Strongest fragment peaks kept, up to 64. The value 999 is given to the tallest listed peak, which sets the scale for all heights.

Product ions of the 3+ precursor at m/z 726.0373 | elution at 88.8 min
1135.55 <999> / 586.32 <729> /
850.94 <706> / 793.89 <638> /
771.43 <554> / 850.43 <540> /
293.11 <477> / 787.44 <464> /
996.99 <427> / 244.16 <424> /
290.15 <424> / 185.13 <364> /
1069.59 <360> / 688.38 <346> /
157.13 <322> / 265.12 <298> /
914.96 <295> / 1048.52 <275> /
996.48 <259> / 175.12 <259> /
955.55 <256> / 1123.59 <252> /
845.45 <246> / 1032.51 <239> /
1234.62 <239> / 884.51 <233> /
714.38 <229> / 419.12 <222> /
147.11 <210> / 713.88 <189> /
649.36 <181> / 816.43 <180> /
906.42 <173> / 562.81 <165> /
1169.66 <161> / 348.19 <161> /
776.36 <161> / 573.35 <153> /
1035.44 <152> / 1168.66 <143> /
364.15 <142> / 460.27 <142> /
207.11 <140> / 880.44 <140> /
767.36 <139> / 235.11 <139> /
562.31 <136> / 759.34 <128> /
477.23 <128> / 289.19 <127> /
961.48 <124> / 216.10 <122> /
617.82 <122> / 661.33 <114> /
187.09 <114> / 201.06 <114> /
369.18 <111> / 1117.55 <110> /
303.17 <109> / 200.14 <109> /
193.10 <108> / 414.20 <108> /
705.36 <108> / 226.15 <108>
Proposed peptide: LAYELC(cam)EEVNALGKPAEAAK
Match confidence: 99%
Explained intensity: 49%
Backbone bonds with an ion: 14 of 19
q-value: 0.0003
Measured neutral mass: 2175.090 Da
Residues whose order the peaks leave open: L1-A2, G13-K14, P15-E17
Peak annotations: 586.32 y6+, 850.94 y16++ iso1, 793.89 y15++, 771.43 y8+, 850.43 y16++, 996.99 y18++ iso1, 185.13 b2+, 1069.59 y11+, 157.13 a2+, 914.96 y17++, 996.48 y18++, 955.55 y10+, 884.51 y9+, 714.38 y14++ iso1, 419.12 int(C(cam)EE), 147.11 y1+, 713.88 y14++, 649.36 y13++, 1169.66 y12+ iso1, 348.19 b3+, 1168.66 y12+, 477.23 b4+, 289.19 y3+, 369.18 int(PAEA), 200.14 y2-H2O+, 414.20 int(EVNA), 705.36 y14-NH3++

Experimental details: The sample originates from Arabidopsis thaliana. Purified TPLATE complex crosslinked with DSSO in solution, reduced, alkylated, Trypsin/LysC digested; nanoLC on 50 cm μPAC C18 column, Orbitrap Fusion Lumos data-dependent acquisition with stepped HCD. Cleavage enzyme: trypsin.